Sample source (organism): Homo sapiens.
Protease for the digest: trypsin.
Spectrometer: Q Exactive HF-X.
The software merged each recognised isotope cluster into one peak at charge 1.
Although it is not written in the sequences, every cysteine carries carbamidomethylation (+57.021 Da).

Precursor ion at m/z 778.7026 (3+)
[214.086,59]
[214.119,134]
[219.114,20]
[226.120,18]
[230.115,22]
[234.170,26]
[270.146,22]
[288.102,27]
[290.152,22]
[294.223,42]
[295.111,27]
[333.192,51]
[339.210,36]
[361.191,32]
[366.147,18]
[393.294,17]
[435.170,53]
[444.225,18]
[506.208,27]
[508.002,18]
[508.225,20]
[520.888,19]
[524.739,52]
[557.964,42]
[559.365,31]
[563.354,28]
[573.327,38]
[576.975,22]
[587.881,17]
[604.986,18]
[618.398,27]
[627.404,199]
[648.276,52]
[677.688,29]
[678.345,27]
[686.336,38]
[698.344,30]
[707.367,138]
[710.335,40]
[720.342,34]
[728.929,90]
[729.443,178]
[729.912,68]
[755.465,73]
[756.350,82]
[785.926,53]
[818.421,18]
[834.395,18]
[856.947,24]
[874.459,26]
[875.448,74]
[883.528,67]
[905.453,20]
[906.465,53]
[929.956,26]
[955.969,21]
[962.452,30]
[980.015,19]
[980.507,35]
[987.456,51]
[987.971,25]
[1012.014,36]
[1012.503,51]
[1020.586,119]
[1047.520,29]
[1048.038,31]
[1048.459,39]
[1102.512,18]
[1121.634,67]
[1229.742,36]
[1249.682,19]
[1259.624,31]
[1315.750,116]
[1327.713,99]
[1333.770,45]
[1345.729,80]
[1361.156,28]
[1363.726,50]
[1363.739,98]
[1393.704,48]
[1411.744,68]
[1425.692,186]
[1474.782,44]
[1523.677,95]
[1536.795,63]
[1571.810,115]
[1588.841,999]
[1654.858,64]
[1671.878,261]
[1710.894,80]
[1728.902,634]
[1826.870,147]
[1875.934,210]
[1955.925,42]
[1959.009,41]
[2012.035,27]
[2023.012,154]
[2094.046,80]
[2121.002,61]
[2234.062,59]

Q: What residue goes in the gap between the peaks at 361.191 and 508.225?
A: The two peaks differ by 147.034; this matches methionine (M) with oxidation, residue mass 147.035.

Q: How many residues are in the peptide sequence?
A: Residues: 20.

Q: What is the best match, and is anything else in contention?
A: AAAFM[Oxidation]GT[Phospho]PQNQTHQQPHVLR[Label:13C(6)]
Match confidence: firm

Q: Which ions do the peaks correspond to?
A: y2 (294.223), y3 (393.294), y5 (627.404), y6 (755.465), y7 (883.528), y8 (1020.586), y9 (1121.634), y10 (1249.682), y11 (1363.726), y13 (1588.841), y15 (1826.870), y16++ (987.456), y17 (2121.002), b3 (214.119), b4 (361.191), b5 (508.225), y11-H2O (1345.729), y12-NH3 (1474.782), y13-NH3 (1571.810), y13-H2O++ (785.926), y14-H3PO4 (1671.878), y15-H3PO4 (1728.902), y16-H3PO4 (1875.934), y16-H2O (1955.925), y17-H3PO4 (2023.012), y17-H3PO4++ (1012.014), y18-H3PO4 (2094.046), y18-H3PO4++ (1047.520), b5-CH4SO (444.225), b7-H3PO4 (648.276), a4 (333.192), internal AF (219.114), internal PQ (226.120), internal QT (230.115), internal AAF (290.152), internal FM[Oxidation] (295.111), internal AFM[Oxidation] (366.147)

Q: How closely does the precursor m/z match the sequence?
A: Theoretical m/z = 778.7017, thus error = +1.2 ppm.

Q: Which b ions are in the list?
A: b3, b4 and b5.